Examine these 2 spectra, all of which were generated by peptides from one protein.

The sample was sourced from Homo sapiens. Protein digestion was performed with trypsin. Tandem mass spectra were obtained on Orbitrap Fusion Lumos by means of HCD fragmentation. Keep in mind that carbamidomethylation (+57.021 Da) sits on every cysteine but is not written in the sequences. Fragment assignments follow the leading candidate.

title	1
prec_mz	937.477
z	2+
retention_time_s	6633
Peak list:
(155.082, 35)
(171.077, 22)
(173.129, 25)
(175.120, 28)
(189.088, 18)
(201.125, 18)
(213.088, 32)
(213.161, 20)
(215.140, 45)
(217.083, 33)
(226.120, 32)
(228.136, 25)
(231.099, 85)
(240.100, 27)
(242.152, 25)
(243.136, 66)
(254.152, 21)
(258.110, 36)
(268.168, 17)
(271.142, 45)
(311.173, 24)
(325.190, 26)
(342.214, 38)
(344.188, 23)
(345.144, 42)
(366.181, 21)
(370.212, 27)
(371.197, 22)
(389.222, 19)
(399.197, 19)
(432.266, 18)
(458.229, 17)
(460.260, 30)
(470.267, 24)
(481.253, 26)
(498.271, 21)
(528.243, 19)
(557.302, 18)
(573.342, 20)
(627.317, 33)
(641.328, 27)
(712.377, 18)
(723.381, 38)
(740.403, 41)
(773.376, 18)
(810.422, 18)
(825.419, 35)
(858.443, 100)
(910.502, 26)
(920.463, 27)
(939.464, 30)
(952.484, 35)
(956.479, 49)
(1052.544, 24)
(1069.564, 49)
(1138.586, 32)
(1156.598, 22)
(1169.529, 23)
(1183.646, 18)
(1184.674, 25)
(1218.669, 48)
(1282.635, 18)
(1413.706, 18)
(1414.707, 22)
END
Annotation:
y(2)-H2O: 231.099
b(3): 271.142
y(3)-H2O: 344.188
internal SEQ: 345.144
b(4): 370.212
internal QEL: 371.197
internal QELS: 458.229
internal VQEL: 470.267
b(5): 498.271
b(6): 627.317
b(7)-NH3: 723.381
b(7): 740.403
b(9): 956.479
b(10)-NH3: 1052.544
b(10): 1069.564
b(11)-H2O: 1138.586
b(11): 1156.598
b(13): 1413.706
b(13) iso1: 1414.707
Putative IDs:
1. VGNVQELSELSEQVLET [0.99]

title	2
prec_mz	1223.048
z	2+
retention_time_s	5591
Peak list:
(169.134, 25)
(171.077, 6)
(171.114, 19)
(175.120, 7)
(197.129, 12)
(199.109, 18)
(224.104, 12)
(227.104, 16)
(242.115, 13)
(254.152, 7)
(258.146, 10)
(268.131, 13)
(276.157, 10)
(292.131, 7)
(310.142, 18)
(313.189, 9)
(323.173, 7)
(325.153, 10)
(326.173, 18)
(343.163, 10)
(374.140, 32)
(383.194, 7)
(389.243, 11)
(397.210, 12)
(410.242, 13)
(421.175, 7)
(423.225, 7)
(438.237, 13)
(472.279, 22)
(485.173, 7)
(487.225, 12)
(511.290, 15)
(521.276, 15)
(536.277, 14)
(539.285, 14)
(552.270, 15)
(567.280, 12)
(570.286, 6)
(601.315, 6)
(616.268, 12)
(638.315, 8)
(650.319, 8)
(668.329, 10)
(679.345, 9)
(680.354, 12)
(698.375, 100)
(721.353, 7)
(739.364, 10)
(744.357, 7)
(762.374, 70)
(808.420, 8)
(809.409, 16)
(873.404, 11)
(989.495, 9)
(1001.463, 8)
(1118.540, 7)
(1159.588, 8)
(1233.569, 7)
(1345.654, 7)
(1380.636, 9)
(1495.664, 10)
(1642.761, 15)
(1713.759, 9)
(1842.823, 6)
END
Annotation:
a(2): 171.114
b(2): 199.109
internal PSG-H2O: 224.104
internal PSG: 242.115
internal GPV: 254.152
a(3): 258.146
b(3)-H2O: 268.131
y(2): 276.157
b(4)-H2O: 325.153
internal PVE: 326.173
b(4): 343.163
internal PEM[Oxidation]: 374.140
internal GPVE: 383.194
y(3): 389.243
internal PVEA: 397.210
internal EYQ: 421.175
internal PSGPV: 438.237
y(4)-CH4SO: 472.279
internal PEM[Oxidation]L: 487.225
a(6): 511.290
b(6)-H2O: 521.276
y(4): 536.277
b(6): 539.285
internal PSGPVE: 567.280
internal PEM[Oxidation]LE: 616.268
b(7)-H2O: 650.319
b(7): 668.329
y(6)-CH4SO: 698.375
b(8)-H2O: 721.353
b(8): 739.364
y(6)-H2O: 744.357
y(6): 762.374
y(7)-NH3: 873.404
y(8)-CH4SO: 989.495
b(10): 1001.463
y(9)-CH4SO: 1118.540
y(10)-CH4SO: 1233.569
y(11)-CH4SO: 1380.636
y(12)-CH4SO: 1495.664
y(15)-CH4SO: 1842.823
Putative IDs:
1. TPSGPVEAFDFDEYQPEM[Oxidation]LEK [0.95]

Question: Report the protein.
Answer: Collagen alpha-3(VI) chain (COL6A3, P12111).